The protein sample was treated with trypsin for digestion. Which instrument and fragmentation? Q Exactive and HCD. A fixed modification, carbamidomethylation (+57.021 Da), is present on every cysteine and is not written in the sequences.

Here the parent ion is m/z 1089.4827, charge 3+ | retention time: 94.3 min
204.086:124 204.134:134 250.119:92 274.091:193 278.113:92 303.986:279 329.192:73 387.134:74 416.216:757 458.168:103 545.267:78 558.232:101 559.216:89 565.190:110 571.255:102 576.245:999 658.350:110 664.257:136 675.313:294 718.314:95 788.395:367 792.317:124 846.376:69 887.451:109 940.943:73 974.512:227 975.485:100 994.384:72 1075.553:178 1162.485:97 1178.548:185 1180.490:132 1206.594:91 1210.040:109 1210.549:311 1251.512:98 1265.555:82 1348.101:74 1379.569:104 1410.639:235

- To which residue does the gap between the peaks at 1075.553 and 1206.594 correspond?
  Peak-to-peak difference 131.041; matches methionine (M), residue mass 131.040.

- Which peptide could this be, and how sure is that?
  1. NYDGDVQSDSVAQGYGSLGM[Oxidation]MTSVLVCPDGK (fairly confident, 90%)
2. NYDGDVQSDSVAQGYGSLGMM[Oxidation]TSVLVCPDGK (doubtful, 10%)
Positional isomers that this scan does not fully resolve.

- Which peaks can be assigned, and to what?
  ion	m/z
y2+	204.134
y4+	416.216
y5+	576.245
y6+	675.313
y7+	788.395
y9+	974.512
y10+	1075.553
y11+	1206.594
y13+	1410.639
b2+	278.113
b5+	565.190
b6+	664.257
b7+	792.317
b9+	994.384
b11+	1180.490
b12+	1251.512
b13+	1379.569
y5-H2O+	558.232
y5-NH3+	559.216
a2+	250.119

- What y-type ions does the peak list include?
  y2, y4, y5, y6, y7, y9, y10, y11 and y13.

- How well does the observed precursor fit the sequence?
  Calculated m/z: 1089.4811; error: +1.5 ppm.

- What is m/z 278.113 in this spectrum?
  m/z: 278.113 | Ion: b2+ | Description: the first 2 residues (NY), charge 1+

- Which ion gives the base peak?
  The peak at m/z 576.245 is assigned to y5+, which represents the last 5 residues (CPDGK), charge 1+.